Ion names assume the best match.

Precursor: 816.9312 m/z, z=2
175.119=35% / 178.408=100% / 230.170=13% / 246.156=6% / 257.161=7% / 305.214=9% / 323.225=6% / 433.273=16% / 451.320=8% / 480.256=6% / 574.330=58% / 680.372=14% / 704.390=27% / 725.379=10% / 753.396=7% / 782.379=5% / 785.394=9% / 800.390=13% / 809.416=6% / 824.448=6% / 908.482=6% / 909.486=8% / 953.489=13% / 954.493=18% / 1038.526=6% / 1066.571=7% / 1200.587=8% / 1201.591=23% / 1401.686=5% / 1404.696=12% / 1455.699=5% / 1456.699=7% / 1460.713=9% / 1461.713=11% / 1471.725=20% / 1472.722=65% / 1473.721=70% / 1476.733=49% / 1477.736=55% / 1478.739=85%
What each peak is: 175.119 y1, 680.372 y5, 809.416 y6, 908.482 y7, 1200.587 y9, 433.273 b1, 725.379 b3, 824.448 b4, 953.489 b5, 1066.571 b6, 305.214 tag ion
Possible sequences:
#1 (+304.21)-QYEVEIQTYR	probable, 90%
Chemical formula: C67[13C]7H114N16[15N]2O23
Monoisotopic mass: 1631.8480 Da
Error: -0.1 ppm
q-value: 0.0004
Taxon: Homo sapiens
Residues whose order the peaks leave open: Y2-E3, Q7-Y9

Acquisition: The biological material was derived from Homo sapiens. Conditions of this sample: strain: HCT116; material: cell lysate; extract: soluble fraction after 48-58 °C heat gradient; multiplexed treatments: water control, O-acetyl-ADP-ribose, ADP-ribose, nicotinamide, NAD, AMP (1 mM each). Peptides were generated by digestion with trypsin. Instrument used: Orbitrap Fusion Lumos. Fragmentation used: HCD.